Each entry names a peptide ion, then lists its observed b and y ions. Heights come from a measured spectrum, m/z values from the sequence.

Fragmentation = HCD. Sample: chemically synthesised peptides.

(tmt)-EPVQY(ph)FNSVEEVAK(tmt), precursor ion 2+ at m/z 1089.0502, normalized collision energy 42
359.213 100 b1
376.276 51 y1
447.313 42 y2
456.266 28 b2
546.381 21 y3
555.334 26 b3
675.424 15 y4
683.393 26 b4
804.466 15 y5
903.535 5 y6
926.422 7 b5
990.567 6 y7
1073.491 3 b6
1104.610 4 y8
1251.678 2 y9

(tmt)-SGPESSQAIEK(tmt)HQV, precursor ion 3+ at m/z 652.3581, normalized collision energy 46
118.086 3 y1
246.145 5 y2
317.202 26 b1
374.224 100 b2
383.204 14 y3
471.276 6 b3
600.319 99 b4
687.351 47 b5
740.462 11 y4
774.383 28 b6
786.935 3 b11^2
791.425 10 y12^2
869.504 10 y5
902.442 27 b7
973.479 17 b8
982.588 5 y6
1053.625 2 y7
1086.563 4 b9
1215.605 4 b10

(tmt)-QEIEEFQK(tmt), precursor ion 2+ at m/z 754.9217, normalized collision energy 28
358.229 79 b1
376.276 69 y1
487.271 100 b2
504.334 38 y2
600.355 56 b3
651.403 66 y3
729.398 66 b4
780.445 55 y4
858.441 60 b5
909.488 49 y5
1005.509 23 b6
1022.572 47 y6
1133.568 27 b7
1151.615 47 y7

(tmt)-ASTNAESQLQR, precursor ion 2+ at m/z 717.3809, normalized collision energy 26
175.119 100 y1
301.207 50 b1
631.352 100 y5
803.410 100 b6
1133.555 50 y10

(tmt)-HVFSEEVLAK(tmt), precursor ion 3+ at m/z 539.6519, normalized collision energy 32
233.652 1 b2^2
280.702 3 y3^2
307.187 6 b3^2
350.703 8 b4^2
367.229 9 b1
376.276 49 y1
415.224 25 b5^2
447.313 100 y2
466.298 17 b2
479.745 86 b6^2
529.279 14 b7^2
560.397 71 y3
585.821 2 b8^2
613.366 22 b3
621.340 3 b9^2
659.465 13 y4
700.398 9 b4
788.508 5 y5
829.441 12 b5
917.551 1 y6
958.483 41 b6
1057.552 14 b7

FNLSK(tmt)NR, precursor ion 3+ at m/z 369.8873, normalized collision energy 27
175.119 7 y1
262.119 15 b2
289.162 3 y2
323.714 10 y3^2
367.230 48 y4^2
423.772 92 y5^2
480.793 100 y6^2

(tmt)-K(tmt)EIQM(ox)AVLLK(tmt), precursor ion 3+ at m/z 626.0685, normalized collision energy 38
294.218 7 b1^2
358.739 70 b2^2
376.276 77 y1
415.281 45 b3^2
479.310 100 b4^2
489.360 75 y2
552.828 37 b5^2
587.428 6 b1
588.347 50 b6^2
602.444 91 y3
637.881 28 b7^2
694.423 10 b8^2
701.512 36 y4
716.471 14 b2
772.549 28 y5
829.555 51 b3
957.613 9 b4

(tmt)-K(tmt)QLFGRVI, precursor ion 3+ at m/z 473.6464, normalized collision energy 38
132.102 34 y1
231.170 25 y2
294.218 41 b1^2
358.247 82 b2^2
414.789 100 b3^2
416.756 7 y7^2
444.293 27 y4
488.323 68 b4^2
516.834 75 b5^2
591.361 52 y5
594.885 7 b6^2
704.445 34 y6
832.504 36 y7
1032.661 7 b5

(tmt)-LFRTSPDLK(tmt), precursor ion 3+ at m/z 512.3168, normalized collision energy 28
323.716 12 b3^2
343.254 8 b1
351.223 24 y4^2
374.239 4 b4^2
376.276 21 y1
394.739 2 y5^2
417.755 10 b5^2
466.282 2 b6^2
489.360 70 y2
523.795 100 b7^2
580.337 4 b8^2
596.848 10 y8^2
604.387 21 y3
701.440 34 y4
788.472 8 y5
834.503 1 b5
889.519 7 y6
1046.583 5 b7

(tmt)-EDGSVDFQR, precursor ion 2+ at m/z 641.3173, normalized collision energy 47
175.119 100 y1
303.178 6 y2
359.213 16 b1
450.246 49 y3
474.240 26 b2
531.261 36 b3
565.273 4 y4
618.293 38 b4
664.341 2 y5
717.362 8 b5
751.373 5 y6
808.395 19 y7
832.389 37 b6
923.422 3 y8

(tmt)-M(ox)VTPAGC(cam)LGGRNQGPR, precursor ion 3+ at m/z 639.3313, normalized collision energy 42
175.119 26 y1
229.130 1 y4^2
272.172 10 y2
329.193 16 y3
377.206 13 b1
421.223 3 y8^2
457.252 12 y4
476.274 8 b2
477.765 7 y9^2
557.780 2 y10^2
571.295 22 y5
577.322 16 b3
586.291 5 y11^2
621.810 5 y12^2
670.336 100 y13^2
673.350 2 b11^2
720.860 16 y14^2
745.412 3 b5
770.394 21 y15^2
841.439 7 y8
1339.665 2 y13